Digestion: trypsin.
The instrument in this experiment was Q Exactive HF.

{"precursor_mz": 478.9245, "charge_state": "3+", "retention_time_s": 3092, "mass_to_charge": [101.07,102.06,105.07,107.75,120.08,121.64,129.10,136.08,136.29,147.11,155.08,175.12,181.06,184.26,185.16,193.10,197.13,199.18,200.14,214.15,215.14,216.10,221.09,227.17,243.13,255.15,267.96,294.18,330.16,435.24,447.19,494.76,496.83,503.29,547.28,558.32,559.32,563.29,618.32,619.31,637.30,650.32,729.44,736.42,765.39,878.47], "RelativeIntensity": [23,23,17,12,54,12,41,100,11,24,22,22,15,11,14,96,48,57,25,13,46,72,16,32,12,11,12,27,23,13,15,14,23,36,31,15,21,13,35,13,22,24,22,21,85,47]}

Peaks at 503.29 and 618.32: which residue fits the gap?
Observed difference: 115.03. Matching residue: aspartate (D). Residue mass: 115.03.

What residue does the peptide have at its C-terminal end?
Residue: lysine (K).

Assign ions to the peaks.
765.39 -> y6, 120.08 -> imm(F), 878.47 -> y7, 215.14 -> a2, 129.10 -> y1-18, 503.29 -> y4, 618.32 -> y5, 547.28 -> y9(2+), 147.11 -> y1, 102.06 -> a1, 101.07 -> imm(Q), 494.76 -> y8-18(2+), 243.13 -> b2

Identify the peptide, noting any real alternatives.
ELVSQIFDEARK
Assignment confidence: 99%

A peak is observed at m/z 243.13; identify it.
That's b2 at m/z 243.13, in other words the first 2 residues (EL), charge 1+.

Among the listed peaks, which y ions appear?
y1, y4, y5, y6, y7 and y9.

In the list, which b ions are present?
b2.

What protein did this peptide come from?
ATP-dependent RNA helicase DED1 (ASPBRDRAFT_127254, A0A1L9UHY0), residues 283 to 294.